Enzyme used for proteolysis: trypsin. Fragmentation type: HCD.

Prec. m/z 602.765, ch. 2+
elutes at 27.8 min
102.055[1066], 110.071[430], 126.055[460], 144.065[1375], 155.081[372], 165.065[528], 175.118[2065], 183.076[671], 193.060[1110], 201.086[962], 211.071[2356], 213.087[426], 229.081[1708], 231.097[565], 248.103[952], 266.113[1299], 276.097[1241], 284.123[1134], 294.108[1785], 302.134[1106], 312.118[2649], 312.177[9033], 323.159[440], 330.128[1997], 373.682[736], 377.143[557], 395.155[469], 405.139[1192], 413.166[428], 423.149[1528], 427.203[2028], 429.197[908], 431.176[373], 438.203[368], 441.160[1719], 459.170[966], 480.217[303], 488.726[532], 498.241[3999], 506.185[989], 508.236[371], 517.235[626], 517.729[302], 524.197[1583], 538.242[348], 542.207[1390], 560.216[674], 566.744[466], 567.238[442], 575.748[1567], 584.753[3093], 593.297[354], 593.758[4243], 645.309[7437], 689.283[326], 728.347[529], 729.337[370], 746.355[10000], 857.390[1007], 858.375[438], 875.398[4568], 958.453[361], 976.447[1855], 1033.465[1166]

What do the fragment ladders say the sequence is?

The precursor ion (m/z 602.765, charge 2+) has a neutral mass of 1203.515 Da.

y ladder, read from the C-terminal end, beginning with water plus a proton (19.018):
y1 175.118: +156.100 = R
y2 312.177: +137.059 = H
y3 427.203: +115.026 = D
y4 498.241: +71.038 = A
y5 645.309: +147.068 = F
y6 746.355: +101.046 = T
y7 875.398: +129.043 = E
y8 976.447: +101.049 = T
y9 1033.465: +57.018 = G
Subtract the last y ion from the whole peptide (MH+): 171.06 = tentatively G + N, order unknown

b series, N-terminal residue first, counted from a proton (1.007):
b2 229.081: +228.074 = tentatively M + P, or N + N, order unknown
b3 330.128: +101.047 = T
b4 459.170: +129.042 = E
b5 560.216: +101.046 = T

What the steps support is [171.06 Da]GTETFADHR; they leave the rest open.

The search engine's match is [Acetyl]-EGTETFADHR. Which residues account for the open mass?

Gap 171.06 -> [Acetyl]-E (171.053)
The whole peptide comes to 1203.516 Da, against 1203.515 measured.

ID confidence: 99%
Fragment matches:
| m/z | ion |
|---|---|
| 746.355 | y6 |
| 312.177 | y2 |
| 645.309 | y5 |
| 875.398 | y7 |
| 593.758 | prec-H2O 2+ |
| 498.241 | y4 |
| 312.118 | b3-H2O |
| 211.071 | b2-H2O |
| 175.118 | y1 |
| 427.203 | y3 |
| 330.128 | b3 |
| 976.447 | y8 |
| 441.160 | b4-H2O |
| 229.081 | b2 |
| 542.207 | b5-H2O |
| 144.065 | a1 |
| 1033.465 | y9 |
| 302.134 | a3 |
| 102.055 | E immonium |
| 857.390 | y7-H2O |
| 459.170 | b4 |
| 201.086 | a2 |
| 429.197 | y7-H2O 2+ |
| 373.682 | y6 2+ |
| 560.216 | b5 |
| 517.235 | y9 2+ |
| 231.097 | internal TE |
| 488.726 | y8 2+ |
| 728.347 | y6-H2O |
| 323.159 | y5 2+ |
| 858.375 | y7-NH3 |
| 110.071 | H immonium |
| 213.087 | internal TE-H2O |
| 431.176 | a4 |
| 508.236 | y9-H2O 2+ |
| 438.203 | y7 2+ |
| 480.217 | y8-NH3 2+ |